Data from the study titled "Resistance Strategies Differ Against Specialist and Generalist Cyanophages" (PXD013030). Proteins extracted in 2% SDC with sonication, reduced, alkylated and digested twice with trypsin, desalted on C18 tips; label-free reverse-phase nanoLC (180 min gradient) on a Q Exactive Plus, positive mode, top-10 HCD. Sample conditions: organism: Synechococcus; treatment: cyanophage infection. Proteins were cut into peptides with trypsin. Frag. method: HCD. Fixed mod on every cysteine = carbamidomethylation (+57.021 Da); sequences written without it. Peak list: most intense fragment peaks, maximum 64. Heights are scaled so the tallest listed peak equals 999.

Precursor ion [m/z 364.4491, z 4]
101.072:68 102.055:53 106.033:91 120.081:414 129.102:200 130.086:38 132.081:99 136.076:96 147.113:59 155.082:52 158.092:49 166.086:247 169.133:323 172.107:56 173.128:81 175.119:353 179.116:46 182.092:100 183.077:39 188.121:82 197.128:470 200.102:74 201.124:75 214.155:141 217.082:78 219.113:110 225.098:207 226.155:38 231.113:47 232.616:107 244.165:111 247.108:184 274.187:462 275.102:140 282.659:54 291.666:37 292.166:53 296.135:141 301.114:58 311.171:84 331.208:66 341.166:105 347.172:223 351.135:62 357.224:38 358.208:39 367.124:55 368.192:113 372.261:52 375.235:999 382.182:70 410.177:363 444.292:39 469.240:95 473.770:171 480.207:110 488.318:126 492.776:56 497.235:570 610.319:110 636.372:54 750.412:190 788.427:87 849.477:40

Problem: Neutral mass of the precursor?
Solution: Result 1453.767 Da; calc: (m/z − 1.00728) × 4.

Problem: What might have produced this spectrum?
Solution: SHANVPVNTYKPK - secure, 99%

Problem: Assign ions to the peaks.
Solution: 410.177: b_4, 225.098: b_2, 129.102: y_1-H2O, 750.412: y_6, 473.770: y_8++, 296.135: b_3, 244.165: y_2, 136.076: imm. Y, 382.182: a_4, 147.113: y_1, 636.372: y_5, 372.261: y_3, 849.477: y_7, 226.155: y_2-H2O, 130.086: y_1-NH3

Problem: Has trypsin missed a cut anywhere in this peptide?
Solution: It has none.